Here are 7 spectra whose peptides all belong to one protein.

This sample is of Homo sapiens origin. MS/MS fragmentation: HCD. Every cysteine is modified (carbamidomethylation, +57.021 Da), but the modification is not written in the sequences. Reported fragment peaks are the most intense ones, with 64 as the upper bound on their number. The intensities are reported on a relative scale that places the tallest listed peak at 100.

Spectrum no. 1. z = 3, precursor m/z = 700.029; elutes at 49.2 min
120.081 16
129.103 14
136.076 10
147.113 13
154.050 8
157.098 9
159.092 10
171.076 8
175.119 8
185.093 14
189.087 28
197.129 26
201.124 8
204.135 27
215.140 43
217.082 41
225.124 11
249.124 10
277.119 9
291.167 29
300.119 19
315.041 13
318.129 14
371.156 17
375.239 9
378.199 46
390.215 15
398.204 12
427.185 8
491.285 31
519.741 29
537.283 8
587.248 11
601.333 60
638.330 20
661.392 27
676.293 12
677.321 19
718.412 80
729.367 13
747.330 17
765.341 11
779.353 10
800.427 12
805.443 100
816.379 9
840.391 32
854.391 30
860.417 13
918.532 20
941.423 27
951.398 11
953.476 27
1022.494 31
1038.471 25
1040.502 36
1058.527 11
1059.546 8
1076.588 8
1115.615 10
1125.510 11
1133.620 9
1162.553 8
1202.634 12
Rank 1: SETASFAALSGGTLSGGILSSGK - 0.99
Ions assigned:
120.081 16 immonium F
129.103 14 y1-H2O
136.076 10 none
147.113 13 y1
154.050 8 none
157.098 9 none
159.092 10 none
171.076 8 none
175.119 8 none
185.093 14 none
189.087 28 a2
197.129 26 internal TL-H2O
201.124 8 internal LS
204.135 27 y2
215.140 43 internal TL
217.082 41 b2
225.124 11 none
249.124 10 none
277.119 9 none
291.167 29 y3
300.119 19 b3-H2O
315.041 13 none
318.129 14 b3
371.156 17 b4-H2O
375.239 9 none
378.199 46 y4
390.215 15 none
398.204 12 none
427.185 8 none
491.285 31 y5
519.741 29 none
537.283 8 none
587.248 11 none
601.333 60 none
638.330 20 none
661.392 27 y7
676.293 12 b7-H2O
677.321 19 none
718.412 80 y8
729.367 13 none
747.330 17 b8-H2O
765.341 11 b8
779.353 10 none
800.427 12 none
805.443 100 y9
816.379 9 none
840.391 32 none
854.391 30 none
860.417 13 b9-H2O
918.532 20 y10
941.423 27 none
951.398 11 none
953.476 27 none
1022.494 31 none
1038.471 25 none
1040.502 36 none
1058.527 11 none
1059.546 8 none
1076.588 8 y12
1115.615 10 y13-H2O
1125.510 11 none
1133.620 9 y13
1162.553 8 none
1202.634 12 y14-H2O

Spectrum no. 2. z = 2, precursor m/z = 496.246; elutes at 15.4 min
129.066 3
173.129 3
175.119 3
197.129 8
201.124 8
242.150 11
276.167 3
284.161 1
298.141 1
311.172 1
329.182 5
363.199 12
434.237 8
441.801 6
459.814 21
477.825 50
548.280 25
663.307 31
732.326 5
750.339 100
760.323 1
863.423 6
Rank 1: GAISDNASTR - 0.99
Ions assigned:
129.066 3 b2
173.129 3 internal IS-CO
175.119 3 y1
197.129 8 none
201.124 8 internal IS
242.150 11 b3
276.167 3 y2
284.161 1 none
298.141 1 none
311.172 1 b4-H2O
329.182 5 b4
363.199 12 y3
434.237 8 y4
441.801 6 none
459.814 21 none
477.825 50 none
548.280 25 y5
663.307 31 y6
732.326 5 y7-H2O
750.339 100 y7
760.323 1 none
863.423 6 y8

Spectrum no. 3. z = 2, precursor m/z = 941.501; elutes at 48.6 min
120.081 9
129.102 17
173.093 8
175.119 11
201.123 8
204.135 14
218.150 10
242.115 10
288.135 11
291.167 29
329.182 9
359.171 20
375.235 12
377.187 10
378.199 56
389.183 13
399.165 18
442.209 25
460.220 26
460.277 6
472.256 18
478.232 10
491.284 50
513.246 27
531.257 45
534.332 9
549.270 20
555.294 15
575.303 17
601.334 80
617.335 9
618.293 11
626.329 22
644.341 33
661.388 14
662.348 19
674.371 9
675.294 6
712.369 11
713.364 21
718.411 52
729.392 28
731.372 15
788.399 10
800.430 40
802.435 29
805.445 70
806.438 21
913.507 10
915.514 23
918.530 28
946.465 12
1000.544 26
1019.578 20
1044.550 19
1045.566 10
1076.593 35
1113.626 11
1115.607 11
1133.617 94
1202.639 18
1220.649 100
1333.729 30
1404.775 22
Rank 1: TASFAALSGGTLSGGILSSGK - 0.99
Ions assigned:
120.081 9 immonium F
129.102 17 y1-H2O
173.093 8 b2
175.119 11 none
201.123 8 internal LS
204.135 14 y2
218.150 10 none
242.115 10 b3-H2O
288.135 11 none
291.167 29 y3
329.182 9 internal ALSG
359.171 20 none
375.235 12 none
377.187 10 none
378.199 56 y4
389.183 13 b4-H2O
399.165 18 none
442.209 25 none
460.220 26 b5-H2O
460.277 6 none
472.256 18 none
478.232 10 b5
491.284 50 y5
513.246 27 none
531.257 45 b6-H2O
534.332 9 none
549.270 20 b6
555.294 15 none
575.303 17 none
601.334 80 none
617.335 9 none
618.293 11 none
626.329 22 none
644.341 33 b7-H2O
661.388 14 y7
662.348 19 b7
674.371 9 none
675.294 6 none
712.369 11 none
713.364 21 none
718.411 52 y8
729.392 28 none
731.372 15 b8-H2O
788.399 10 b9-H2O
800.430 40 none
802.435 29 none
805.445 70 y9
806.438 21 none
913.507 10 none
915.514 23 none
918.530 28 y10
946.465 12 b11-H2O
1000.544 26 none
1019.578 20 y11
1044.550 19 none
1045.566 10 none
1076.593 35 y12
1113.626 11 none
1115.607 11 y13-H2O
1133.617 94 y13
1202.639 18 y14-H2O
1220.649 100 y14
1333.729 30 y15
1404.775 22 y16

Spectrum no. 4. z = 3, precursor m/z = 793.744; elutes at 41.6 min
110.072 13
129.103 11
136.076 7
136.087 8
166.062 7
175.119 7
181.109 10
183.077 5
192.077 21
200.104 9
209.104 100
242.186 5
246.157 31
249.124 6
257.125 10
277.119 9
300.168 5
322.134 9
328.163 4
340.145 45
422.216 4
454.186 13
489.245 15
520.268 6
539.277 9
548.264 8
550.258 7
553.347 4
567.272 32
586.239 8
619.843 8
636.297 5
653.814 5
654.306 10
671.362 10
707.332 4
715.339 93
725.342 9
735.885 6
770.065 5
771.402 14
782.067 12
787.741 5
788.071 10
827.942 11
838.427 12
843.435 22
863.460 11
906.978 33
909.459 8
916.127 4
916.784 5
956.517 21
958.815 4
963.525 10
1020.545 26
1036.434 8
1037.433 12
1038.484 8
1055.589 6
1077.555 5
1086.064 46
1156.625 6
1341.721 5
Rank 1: AHMNLSALAEGQTVLKPEGGEAR - 0.99
Ions assigned:
110.072 13 immonium H
129.103 11 none
136.076 7 none
136.087 8 none
166.062 7 none
175.119 7 y1
181.109 10 a2
183.077 5 none
192.077 21 none
200.104 9 none
209.104 100 b2
242.186 5 internal LK
246.157 31 y2
249.124 6 none
257.125 10 none
277.119 9 none
300.168 5 none
322.134 9 b3-H2O
328.163 4 none
340.145 45 b3
422.216 4 y8++
454.186 13 b4
489.245 15 y5
520.268 6 none
539.277 9 a5
548.264 8 b11++
550.258 7 none
553.347 4 none
567.272 32 b5
586.239 8 none
619.843 8 none
636.297 5 b6-H2O
653.814 5 b13-H2O++
654.306 10 b6
671.362 10 y13++
707.332 4 b7-H2O
715.339 93 y7
725.342 9 b7
735.885 6 y14++
770.065 5 y22+++
771.402 14 y15++
782.067 12 none
787.741 5 prec-H2O+++
788.071 10 prec-NH3+++
827.942 11 y16++
838.427 12 b8
843.435 22 y8
863.460 11 y17++
906.978 33 y18++
909.459 8 b9
916.127 4 none
916.784 5 none
956.517 21 y9
958.815 4 none
963.525 10 y19++
1020.545 26 y20++
1036.434 8 none
1037.433 12 none
1038.484 8 none
1055.589 6 y10
1077.555 5 y21-NH3++
1086.064 46 y21++
1156.625 6 y11
1341.721 5 y13

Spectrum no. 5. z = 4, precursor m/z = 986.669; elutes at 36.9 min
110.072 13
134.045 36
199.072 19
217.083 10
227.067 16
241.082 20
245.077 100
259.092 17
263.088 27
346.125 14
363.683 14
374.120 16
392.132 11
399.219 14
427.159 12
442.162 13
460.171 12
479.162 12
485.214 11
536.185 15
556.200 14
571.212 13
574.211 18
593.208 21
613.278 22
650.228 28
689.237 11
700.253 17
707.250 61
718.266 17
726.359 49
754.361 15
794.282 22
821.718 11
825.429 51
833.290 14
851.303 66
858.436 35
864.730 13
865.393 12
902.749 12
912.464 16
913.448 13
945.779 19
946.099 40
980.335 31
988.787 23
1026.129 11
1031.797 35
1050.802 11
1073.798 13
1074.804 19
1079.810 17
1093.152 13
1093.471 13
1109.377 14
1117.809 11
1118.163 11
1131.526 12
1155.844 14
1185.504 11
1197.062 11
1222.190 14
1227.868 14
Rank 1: PSHYQLVSGSSTEDSLHVHAQMAENEEEGSGGGGSEED - 0.98
Ions assigned:
110.072 13 immonium H
134.045 36 y1
199.072 19 internal SE-H2O
217.083 10 internal SE
227.067 16 none
241.082 20 internal EE-H2O
245.077 100 y2-H2O
259.092 17 internal EE
263.088 27 y2
346.125 14 internal TED
363.683 14 b6++
374.120 16 y3-H2O
392.132 11 y3
399.219 14 none
427.159 12 none
442.162 13 none
460.171 12 none
479.162 12 y4
485.214 11 b4
536.185 15 y5
556.200 14 none
571.212 13 none
574.211 18 none
593.208 21 y6
613.278 22 b5
650.228 28 y7
689.237 11 y8-H2O
700.253 17 none
707.250 61 y8
718.266 17 none
726.359 49 b6
754.361 15 b21+++
794.282 22 y9
821.718 11 b23+++
825.429 51 b7
833.290 14 y10-H2O
851.303 66 y10
858.436 35 none
864.730 13 b24+++
865.393 12 none
902.749 12 b25+++
912.464 16 b8
913.448 13 none
945.779 19 none
946.099 40 none
980.335 31 none
988.787 23 b27+++
1026.129 11 none
1031.797 35 b28+++
1050.802 11 b29+++
1073.798 13 none
1074.804 19 none
1079.810 17 b30+++
1093.152 13 none
1093.471 13 none
1109.377 14 y12
1117.809 11 none
1118.163 11 none
1131.526 12 none
1155.844 14 b34+++
1185.504 11 none
1197.062 11 none
1222.190 14 none
1227.868 14 b36+++

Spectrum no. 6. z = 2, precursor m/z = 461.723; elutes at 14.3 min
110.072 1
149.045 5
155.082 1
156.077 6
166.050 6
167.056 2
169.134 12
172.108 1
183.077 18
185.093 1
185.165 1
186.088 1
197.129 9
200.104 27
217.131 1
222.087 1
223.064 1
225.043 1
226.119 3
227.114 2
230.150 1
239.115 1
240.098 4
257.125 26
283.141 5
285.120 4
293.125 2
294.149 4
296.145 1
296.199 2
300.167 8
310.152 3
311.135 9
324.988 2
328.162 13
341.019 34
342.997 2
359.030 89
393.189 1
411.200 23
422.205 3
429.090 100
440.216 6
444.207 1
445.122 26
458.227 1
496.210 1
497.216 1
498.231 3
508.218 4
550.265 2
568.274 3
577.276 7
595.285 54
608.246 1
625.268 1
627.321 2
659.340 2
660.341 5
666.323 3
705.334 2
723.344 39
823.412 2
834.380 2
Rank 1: AQGAPSPSAH - 0.99
Ions assigned:
110.072 1 immonium H
149.045 5 none
155.082 1 none
156.077 6 y1
166.050 6 none
167.056 2 none
169.134 12 none
172.108 1 a2
183.077 18 b2-NH3
185.093 1 internal PS
185.165 1 none
186.088 1 internal QG
197.129 9 none
200.104 27 b2
217.131 1 none
222.087 1 none
223.064 1 none
225.043 1 none
226.119 3 internal GAP
227.114 2 y2
230.150 1 none
239.115 1 b3-H2O
240.098 4 b3-NH3
257.125 26 b3
283.141 5 none
285.120 4 none
293.125 2 none
294.149 4 none
296.145 1 none
296.199 2 none
300.167 8 a4
310.152 3 b4-H2O
311.135 9 b4-NH3
324.988 2 none
328.162 13 b4
341.019 34 none
342.997 2 none
359.030 89 none
393.189 1 y4-H2O
411.200 23 y4
422.205 3 none
429.090 100 none
440.216 6 internal PSPSA
444.207 1 none
445.122 26 none
458.227 1 none
496.210 1 none
497.216 1 none
498.231 3 y5
508.218 4 none
550.265 2 none
568.274 3 none
577.276 7 y6-H2O
595.285 54 y6
608.246 1 none
625.268 1 none
627.321 2 none
659.340 2 none
660.341 5 none
666.323 3 y7
705.334 2 y8-H2O
723.344 39 y8
823.412 2 none
834.380 2 y9-NH3

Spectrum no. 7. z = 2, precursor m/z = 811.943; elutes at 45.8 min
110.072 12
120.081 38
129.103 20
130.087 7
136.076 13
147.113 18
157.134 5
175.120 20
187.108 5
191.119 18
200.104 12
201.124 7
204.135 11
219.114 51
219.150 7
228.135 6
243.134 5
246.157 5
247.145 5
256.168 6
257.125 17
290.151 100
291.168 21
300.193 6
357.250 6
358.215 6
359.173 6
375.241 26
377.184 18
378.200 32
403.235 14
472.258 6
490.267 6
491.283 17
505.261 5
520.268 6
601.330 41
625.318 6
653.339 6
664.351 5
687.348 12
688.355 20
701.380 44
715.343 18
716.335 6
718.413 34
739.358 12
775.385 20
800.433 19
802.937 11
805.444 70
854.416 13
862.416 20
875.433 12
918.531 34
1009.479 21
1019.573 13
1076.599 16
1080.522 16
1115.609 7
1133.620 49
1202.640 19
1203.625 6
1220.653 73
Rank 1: FAALSGGTLSGGILSSGK - 0.99
Ions assigned:
110.072 12 none
120.081 38 immonium F
129.103 20 y1-H2O
130.087 7 y1-NH3
136.076 13 none
147.113 18 y1
157.134 5 none
175.120 20 none
187.108 5 y2-NH3
191.119 18 a2
200.104 12 none
201.124 7 internal LS
204.135 11 y2
219.114 51 b2
219.150 7 none
228.135 6 internal GGI
243.134 5 none
246.157 5 none
247.145 5 none
256.168 6 internal AAL
257.125 17 none
290.151 100 b3
291.168 21 y3
300.193 6 none
357.250 6 none
358.215 6 none
359.173 6 none
375.241 26 a4
377.184 18 none
378.200 32 y4
403.235 14 b4
472.258 6 b5-H2O
490.267 6 b5
491.283 17 y5
505.261 5 none
520.268 6 none
601.330 41 none
625.318 6 none
653.339 6 none
664.351 5 none
687.348 12 b8-H2O
688.355 20 none
701.380 44 y8-NH3
715.343 18 none
716.335 6 none
718.413 34 y8
739.358 12 none
775.385 20 none
800.433 19 b9-H2O
802.937 11 prec-H2O++
805.444 70 y9
854.416 13 none
862.416 20 none
875.433 12 none
918.531 34 y10
1009.479 21 none
1019.573 13 y11
1076.599 16 y12
1080.522 16 none
1115.609 7 y13-H2O
1133.620 49 y13
1202.640 19 y14-H2O
1203.625 6 y14-NH3
1220.653 73 y14

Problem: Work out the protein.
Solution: E3 ubiquitin-protein ligase RNF19B (RNF19B, Q6ZMZ0).

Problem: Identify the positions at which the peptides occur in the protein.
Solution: SETASFAALSGGTLSGGILSSGK (511-533), TASFAALSGGTLSGGILSSGK (513-533), FAALSGGTLSGGILSSGK (516-533), GAISDNASTR (558-567), PSHYQLVSGSSTEDSLHVHAQMAENEEEGSGGGGSEED (597-634), AQGAPSPSAH (701-710), AHMNLSALAEGQTVLKPEGGEAR (709-731).

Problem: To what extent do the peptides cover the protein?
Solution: The covered part amounts to 102 of 732 residues (14%).